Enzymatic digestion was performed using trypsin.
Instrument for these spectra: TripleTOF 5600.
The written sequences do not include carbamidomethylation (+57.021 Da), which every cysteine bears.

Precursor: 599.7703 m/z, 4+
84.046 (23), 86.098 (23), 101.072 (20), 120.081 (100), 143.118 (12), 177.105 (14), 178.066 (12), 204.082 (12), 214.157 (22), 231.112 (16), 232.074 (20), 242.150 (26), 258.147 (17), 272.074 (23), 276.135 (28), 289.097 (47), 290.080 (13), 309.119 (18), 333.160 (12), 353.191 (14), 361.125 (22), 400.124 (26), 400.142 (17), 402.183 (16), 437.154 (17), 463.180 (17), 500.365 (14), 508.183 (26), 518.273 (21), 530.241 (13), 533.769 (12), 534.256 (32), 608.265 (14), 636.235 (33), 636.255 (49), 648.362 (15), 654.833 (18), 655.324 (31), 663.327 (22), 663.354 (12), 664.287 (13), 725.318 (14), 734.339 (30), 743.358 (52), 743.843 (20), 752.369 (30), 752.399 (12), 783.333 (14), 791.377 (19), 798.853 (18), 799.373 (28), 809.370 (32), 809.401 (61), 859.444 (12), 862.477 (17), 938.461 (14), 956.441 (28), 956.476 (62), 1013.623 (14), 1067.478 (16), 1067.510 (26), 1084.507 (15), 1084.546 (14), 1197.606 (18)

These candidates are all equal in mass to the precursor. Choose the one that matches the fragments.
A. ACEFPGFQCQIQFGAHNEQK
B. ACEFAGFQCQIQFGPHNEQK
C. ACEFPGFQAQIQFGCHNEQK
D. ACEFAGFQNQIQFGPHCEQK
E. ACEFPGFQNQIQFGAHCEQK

ACEFAGFQCQIQFGPHNEQK, candidate B.

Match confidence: very high
Identified fragments: 655.324 (y5) | 752.369 (y6) | 809.401 (y7) | 956.441 (y8) | 1084.507 (y9) | 1197.606 (y10) | 663.327 (y11²⁺) | 743.358 (y12²⁺) | 232.074 (b2) | 508.183 (b4) | 636.235 (b6) | 258.147 (y2-NH3) | 791.377 (y7-H2O) | 938.461 (y8-H2O) | 1067.478 (y9-NH3) | 534.256 (y9-NH3²⁺) | 654.833 (y11-NH3²⁺) | 734.339 (y12-H2O²⁺) | 798.853 (y13-NH3²⁺) | 204.082 (a2) | 242.150 (int. QI) | 276.135 (int. FQ) | 289.097 (int. QC) | 290.080 (int. CE) | 86.098 (imm(L/I)) | 101.072 (imm(Q)) | 120.081 (imm(F))